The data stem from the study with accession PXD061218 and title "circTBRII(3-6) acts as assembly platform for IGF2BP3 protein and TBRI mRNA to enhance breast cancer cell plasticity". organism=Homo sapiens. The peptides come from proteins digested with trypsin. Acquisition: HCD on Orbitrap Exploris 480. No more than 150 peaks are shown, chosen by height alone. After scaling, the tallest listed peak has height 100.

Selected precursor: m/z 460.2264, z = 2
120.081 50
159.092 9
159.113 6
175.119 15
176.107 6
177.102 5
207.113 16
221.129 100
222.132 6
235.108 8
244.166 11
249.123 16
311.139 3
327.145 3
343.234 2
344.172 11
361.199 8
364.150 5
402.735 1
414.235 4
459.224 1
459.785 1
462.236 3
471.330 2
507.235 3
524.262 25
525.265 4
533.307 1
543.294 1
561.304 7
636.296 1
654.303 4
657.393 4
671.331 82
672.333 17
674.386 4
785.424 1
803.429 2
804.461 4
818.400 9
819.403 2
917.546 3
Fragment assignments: 120.08 is imm F, 175.12 is y1+, 221.13 is a2+, 222.13 is a2+ M+1, 249.12 is b2+, 654.30 is y5-NH3+, 671.33 is y5+, 672.33 is y5+ M+1, 818.40 is y6+, 819.40 is y6+ M+1
Putative peptide: TFMDHLR (moderate)